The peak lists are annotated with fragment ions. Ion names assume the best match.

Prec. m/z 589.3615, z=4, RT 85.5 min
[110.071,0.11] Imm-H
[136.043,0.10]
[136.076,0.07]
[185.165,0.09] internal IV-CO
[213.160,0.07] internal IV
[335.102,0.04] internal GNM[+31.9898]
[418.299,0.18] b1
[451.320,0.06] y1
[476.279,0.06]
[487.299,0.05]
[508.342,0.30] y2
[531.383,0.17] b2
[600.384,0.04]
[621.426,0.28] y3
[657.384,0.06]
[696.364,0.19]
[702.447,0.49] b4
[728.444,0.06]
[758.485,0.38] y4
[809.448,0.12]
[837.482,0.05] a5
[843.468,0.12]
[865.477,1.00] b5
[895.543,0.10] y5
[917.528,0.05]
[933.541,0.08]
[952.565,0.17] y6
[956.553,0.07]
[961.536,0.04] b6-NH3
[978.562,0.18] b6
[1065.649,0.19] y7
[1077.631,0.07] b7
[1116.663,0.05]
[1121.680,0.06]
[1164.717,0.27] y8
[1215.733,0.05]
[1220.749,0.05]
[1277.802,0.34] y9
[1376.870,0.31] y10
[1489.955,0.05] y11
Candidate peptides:
1. [+304.2071]-LLGNM[+31.9898]IVIVLGHHLGK[+304.2071], probability 90%
PTMs: a TMTpro tag on the N-terminus, dioxidation on M5 and a TMTpro tag on K16; Chemical formula: C95[13C]14H186N24[15N]4O26S; Monoisotopic mass: 2353.4165 Da; Mass error: +0.2 ppm; Bonds covered: 14 of 15; Order not fixed by the main ion series: G3-N4

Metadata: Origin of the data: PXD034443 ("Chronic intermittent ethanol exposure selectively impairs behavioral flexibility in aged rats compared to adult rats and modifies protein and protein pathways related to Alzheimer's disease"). Sampled organism(s): Rattus norvegicus. Young adult (8 weeks) and aged (70 weeks) rats received ethanol or water by gavage every other day ten times, then were tested for spatial memory and behavioral flexibility. Hippocampal proteomes and phosphoproteomes were compared between ethanol- and water-treated rats within each age group using TMTpro multiplexing, with one plex per age group fractionated into many runs. Experimental condition: material: hippocampus; time: young adult (8 weeks old at start); tmt mix: ethanol gavage and water gavage rats; fraction: 10. Proteolysis was carried out with trypsin. These spectra were measured on Q Exactive HF.